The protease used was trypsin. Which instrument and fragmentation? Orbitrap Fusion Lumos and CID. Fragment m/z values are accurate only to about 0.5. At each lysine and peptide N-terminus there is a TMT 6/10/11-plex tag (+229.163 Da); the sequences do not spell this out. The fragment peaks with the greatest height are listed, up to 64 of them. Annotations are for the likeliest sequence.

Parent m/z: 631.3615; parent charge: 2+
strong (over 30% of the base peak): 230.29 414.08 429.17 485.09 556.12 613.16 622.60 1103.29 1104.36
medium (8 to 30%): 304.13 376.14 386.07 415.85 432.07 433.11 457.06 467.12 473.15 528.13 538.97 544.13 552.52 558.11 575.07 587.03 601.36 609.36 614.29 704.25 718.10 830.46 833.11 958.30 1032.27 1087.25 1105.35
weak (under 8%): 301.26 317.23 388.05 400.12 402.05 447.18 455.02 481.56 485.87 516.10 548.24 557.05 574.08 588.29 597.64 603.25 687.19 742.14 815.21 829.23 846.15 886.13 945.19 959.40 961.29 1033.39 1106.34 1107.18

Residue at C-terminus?
K, that is, lysine.

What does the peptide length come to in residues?
It contains 7 residues.

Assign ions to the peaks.
301.26 (b1+), 376.14 (y1+), 429.17 (b2+), 447.18 (y2+), 481.56 (y6++), 558.11 (b3+), 622.60 (parent-H2O++), 704.25 (y4+)

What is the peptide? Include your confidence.
  AQEEQAK, 95%

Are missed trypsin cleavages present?
Count: 0.

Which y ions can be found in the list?
y1, y2, y4 and y6.

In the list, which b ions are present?
b1, b2 and b3.

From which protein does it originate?
28S rRNA (uridine-N(3))-methyltransferase (SPOUT1, Q5T280), residues 49 to 55.